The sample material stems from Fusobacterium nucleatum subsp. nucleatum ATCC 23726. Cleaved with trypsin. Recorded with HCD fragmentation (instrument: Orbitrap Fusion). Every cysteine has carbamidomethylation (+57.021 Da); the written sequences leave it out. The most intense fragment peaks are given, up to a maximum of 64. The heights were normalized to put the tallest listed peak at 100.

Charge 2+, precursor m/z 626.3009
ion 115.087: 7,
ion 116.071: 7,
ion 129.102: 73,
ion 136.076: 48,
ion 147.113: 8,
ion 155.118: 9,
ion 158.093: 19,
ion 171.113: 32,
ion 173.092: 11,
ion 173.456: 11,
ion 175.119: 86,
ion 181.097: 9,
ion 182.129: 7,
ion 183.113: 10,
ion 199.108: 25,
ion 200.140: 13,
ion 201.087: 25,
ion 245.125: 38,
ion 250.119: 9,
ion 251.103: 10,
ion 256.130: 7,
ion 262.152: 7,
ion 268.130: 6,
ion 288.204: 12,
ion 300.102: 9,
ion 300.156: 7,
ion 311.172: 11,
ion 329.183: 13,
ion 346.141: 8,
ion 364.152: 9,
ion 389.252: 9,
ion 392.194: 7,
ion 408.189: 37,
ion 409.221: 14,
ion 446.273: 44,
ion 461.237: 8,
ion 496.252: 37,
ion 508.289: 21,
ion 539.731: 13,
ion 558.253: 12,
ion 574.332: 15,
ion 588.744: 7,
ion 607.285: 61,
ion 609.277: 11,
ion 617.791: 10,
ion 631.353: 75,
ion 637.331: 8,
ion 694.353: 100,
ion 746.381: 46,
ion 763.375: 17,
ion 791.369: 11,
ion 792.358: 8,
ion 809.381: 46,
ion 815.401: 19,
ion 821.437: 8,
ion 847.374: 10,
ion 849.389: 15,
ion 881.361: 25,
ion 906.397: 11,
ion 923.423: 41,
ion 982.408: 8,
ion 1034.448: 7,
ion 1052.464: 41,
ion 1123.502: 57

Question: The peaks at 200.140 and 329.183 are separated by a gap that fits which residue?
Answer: Peak-to-peak difference 129.043; matches glutamate (E), residue mass 129.043.

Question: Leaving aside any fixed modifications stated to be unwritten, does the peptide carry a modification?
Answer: Modifications to report: none.

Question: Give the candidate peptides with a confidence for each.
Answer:
1. KAENDGEVSFR, probability 0.99

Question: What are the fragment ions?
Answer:
694.353 y6
175.119 y1
1123.502 y10
809.381 y7
923.423 y8
1052.464 y9
201.087 int AE
508.289 y4
158.093 y1-NH3
409.221 y3
329.183 b3
200.140 b2
558.253 b5
311.172 b3-H2O
906.397 y8-NH3
791.369 y7-H2O
173.092 int AE-CO
183.113 b2-NH3
617.791 prec-NH3++
364.152 b7-NH3++
792.358 y7-NH3
637.331 y5
1034.448 y9-H2O
182.129 b2-H2O
392.194 y3-NH3

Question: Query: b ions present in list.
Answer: b2, b3 and b5.